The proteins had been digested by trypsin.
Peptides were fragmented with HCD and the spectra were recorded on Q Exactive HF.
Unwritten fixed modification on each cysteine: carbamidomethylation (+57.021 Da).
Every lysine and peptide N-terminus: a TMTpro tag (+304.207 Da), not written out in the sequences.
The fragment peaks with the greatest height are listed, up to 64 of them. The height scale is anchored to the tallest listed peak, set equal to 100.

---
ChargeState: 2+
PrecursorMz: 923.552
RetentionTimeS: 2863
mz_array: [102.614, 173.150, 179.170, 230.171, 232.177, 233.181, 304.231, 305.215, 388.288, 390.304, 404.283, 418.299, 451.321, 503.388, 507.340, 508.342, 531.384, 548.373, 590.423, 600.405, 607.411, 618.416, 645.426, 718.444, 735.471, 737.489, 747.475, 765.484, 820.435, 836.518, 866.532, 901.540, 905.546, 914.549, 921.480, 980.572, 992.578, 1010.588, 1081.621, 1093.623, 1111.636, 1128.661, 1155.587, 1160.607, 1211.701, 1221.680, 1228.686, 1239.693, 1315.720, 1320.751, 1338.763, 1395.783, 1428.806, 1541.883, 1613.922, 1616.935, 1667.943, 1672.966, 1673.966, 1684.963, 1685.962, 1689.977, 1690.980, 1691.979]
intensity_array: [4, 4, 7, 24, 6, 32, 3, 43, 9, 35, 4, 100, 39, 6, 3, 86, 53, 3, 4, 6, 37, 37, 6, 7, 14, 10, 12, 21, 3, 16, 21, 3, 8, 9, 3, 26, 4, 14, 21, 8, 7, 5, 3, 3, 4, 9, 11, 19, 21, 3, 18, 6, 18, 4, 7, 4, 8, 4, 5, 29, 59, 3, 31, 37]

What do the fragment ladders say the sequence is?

The precursor has m/z 923.552 and charge 2+, which gives a neutral mass of 1845.089 Da.

Here is the y series, read from the C-terminus and starting from water plus a proton (19.018):
y1 451.321: +432.303 = K(+304.21)
y2 508.342: +57.021 = G
y3 607.411: +99.069 = V
y4 735.471: +128.060 = Q
y5 836.518: +101.047 = T
y7 980.572: +144.054 = a gap that fits G + S (order open)
y8 1081.621: +101.049 = T
y9 1228.686: +147.065 = F
y10 1315.720: +87.034 = S
y11 1428.806: +113.086 = L/I
Gap between the last y ion and the whole peptide (MH+): 417.29 = L/I with the terminal +304.21

b ions: N-terminus first, starting mass one proton (1.007):
b1 418.299: +417.292 = L/I with the terminal +304.21
b2 531.384: +113.085 = L/I
b3 618.416: +87.032 = S
b4 765.484: +147.068 = F
b5 866.532: +101.048 = T
b7 1010.588: +144.056 = a gap that fits G + S (order open)
b8 1111.636: +101.048 = T
b9 1239.693: +128.057 = Q
b10 1338.763: +99.070 = V
b11 1395.783: +57.020 = G
Mass difference, last b ion to MH+ minus H2O: 432.30 = K(+304.21)

From these steps alone: LLSFT<gap 144.056>TQVGK. Read L as L or I.

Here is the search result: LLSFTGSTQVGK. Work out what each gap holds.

144.056 Da is GS, whose residues add up to 144.053.
Calculated mass 1845.086 Da; observed 1845.089 Da.

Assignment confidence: near certain, 99%
Fragment matches: 451.32 = y1 | 508.34 = y2 | 607.41 = y3 | 735.47 = y4 | 836.52 = y5 | 980.57 = y7 | 1081.62 = y8 | 1228.69 = y9 | 1315.72 = y10 | 1428.81 = y11 | 418.30 = b1 | 531.38 = b2 | 618.42 = b3 | 765.48 = b4 | 866.53 = b5 | 1010.59 = b7 | 1111.64 = b8 | 1239.69 = b9 | 1338.76 = b10 | 1395.78 = b11 | 718.44 = y4-NH3 | 600.41 = b3-H2O | 747.48 = b4-H2O | 905.55 = b6-H2O | 992.58 = b7-H2O | 1093.62 = b8-H2O | 1221.68 = b9-H2O | 1320.75 = b10-H2O | 390.30 = a1 | 503.39 = a2 | 590.42 = a3 | 737.49 = a4 | 1211.70 = a9 | 914.55 = precursor-H2O^2 | 305.22 = whole tag